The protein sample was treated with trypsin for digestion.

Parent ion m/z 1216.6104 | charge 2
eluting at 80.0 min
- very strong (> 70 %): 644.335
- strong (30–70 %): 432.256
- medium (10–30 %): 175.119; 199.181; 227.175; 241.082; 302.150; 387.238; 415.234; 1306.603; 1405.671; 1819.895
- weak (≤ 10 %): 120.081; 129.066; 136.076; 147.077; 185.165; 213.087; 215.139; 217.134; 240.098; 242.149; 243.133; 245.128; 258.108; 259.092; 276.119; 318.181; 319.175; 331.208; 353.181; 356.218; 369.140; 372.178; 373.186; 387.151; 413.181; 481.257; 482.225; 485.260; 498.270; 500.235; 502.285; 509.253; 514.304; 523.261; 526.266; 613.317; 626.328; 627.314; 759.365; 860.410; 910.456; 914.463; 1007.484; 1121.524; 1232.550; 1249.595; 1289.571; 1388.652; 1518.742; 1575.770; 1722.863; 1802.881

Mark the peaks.
120.081 is F immonium; 175.119 is y1; 199.181 is a2; 213.087 is int. DP; 215.139 is int. LE-CO; 217.134 is int. PF-CO; 227.175 is b2; 240.098 is int. EQ-H2O; 241.082 is int. EE-H2O; 243.133 is int. LE; 245.128 is int. PF; 258.108 is int. EQ; 259.092 is int. EE; 302.150 is int. PFG; 318.181 is int. FGI; 331.208 is y3; 356.218 is b3; 369.140 is int. EEQ-H2O; 372.178 is int. LEE; 373.186 is int. QPF; 387.151 is int. EEQ; 415.234 is y4-NH3; 432.256 is y4; 485.260 is b4; 500.235 is int. LEEQ; 514.304 is int. PFGIV; 613.317 is b5; 626.328 is y6-H2O; 627.314 is y6-NH3; 644.335 is y6; 759.365 is y7; 860.410 is y8; 910.456 is y17(2+); 914.463 is b8; 1007.484 is y9; 1121.524 is y10; 1232.550 is y11-NH3; 1289.571 is y12-NH3; 1306.603 is y12; 1388.652 is y13-NH3; 1405.671 is y13; 1518.742 is y14; 1575.770 is y15; 1802.881 is y17-NH3; 1819.895 is y17

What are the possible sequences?
LLEEQPFGIVGQNFTDPDTGVR
Certainty: firm, 99%

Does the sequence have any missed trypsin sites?
Missed sites: 0.

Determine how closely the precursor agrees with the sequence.
Theoretical m/z 1216.6083; mass error +1.8 ppm.